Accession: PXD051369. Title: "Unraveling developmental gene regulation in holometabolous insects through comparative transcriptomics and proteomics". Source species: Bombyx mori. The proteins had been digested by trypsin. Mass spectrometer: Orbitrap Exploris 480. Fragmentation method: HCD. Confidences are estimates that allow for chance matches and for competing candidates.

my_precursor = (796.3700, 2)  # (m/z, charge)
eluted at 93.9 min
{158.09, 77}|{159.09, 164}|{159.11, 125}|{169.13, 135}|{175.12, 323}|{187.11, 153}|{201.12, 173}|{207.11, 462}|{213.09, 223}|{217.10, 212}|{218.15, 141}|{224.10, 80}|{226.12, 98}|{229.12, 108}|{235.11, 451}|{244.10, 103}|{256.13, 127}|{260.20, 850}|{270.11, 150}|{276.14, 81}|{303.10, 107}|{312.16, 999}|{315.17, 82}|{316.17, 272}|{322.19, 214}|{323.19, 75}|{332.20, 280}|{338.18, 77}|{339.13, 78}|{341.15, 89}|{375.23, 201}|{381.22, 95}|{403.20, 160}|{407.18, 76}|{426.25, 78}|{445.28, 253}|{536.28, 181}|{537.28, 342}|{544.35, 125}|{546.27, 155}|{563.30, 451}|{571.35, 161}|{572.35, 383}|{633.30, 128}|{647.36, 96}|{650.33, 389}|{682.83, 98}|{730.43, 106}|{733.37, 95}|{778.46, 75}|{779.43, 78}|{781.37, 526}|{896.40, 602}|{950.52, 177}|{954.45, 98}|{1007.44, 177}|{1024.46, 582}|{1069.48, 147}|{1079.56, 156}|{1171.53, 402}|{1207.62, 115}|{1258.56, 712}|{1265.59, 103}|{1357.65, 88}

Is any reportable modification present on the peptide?
None.

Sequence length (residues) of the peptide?
Number of residues: 13.

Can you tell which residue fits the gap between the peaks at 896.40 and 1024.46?
A gap of 128.06 fits glutamine (Q), residue mass 128.06.

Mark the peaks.
175.12 is y1+ +R | 338.18 is y2+ +Y | 563.30 is y4+ +PQ | 650.33 is y5+ +S | 781.37 is y6+ +M | 896.40 is y7+ +D | 1024.46 is y8+ +Q | 1171.53 is y9+ +F | 1258.56 is y10+ +S | 235.11 is b2+ +FS | 158.09 is y1-NH3+ | 546.27 is y4-NH3+ | 1007.44 is y8-NH3+ | 217.10 is b2-H2O+ | 316.17 is b3-H2O+ | 403.20 is b4-H2O+ | 207.11 is a2+ | 159.11 is internal SV-CO | 187.11 is internal SV | 226.12 is internal PQ | 244.10 is internal QD | 276.14 is internal FQ

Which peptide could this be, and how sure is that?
{"FSVSFQDMSPQYR": 0.99}

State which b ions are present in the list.
b2.

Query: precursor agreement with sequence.
Calculation gives m/z 796.3641, hence an error of +7.4 ppm.

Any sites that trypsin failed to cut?
No missed cleavages.

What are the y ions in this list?
y1, y2, y4, y5, y6, y7, y8, y9 and y10.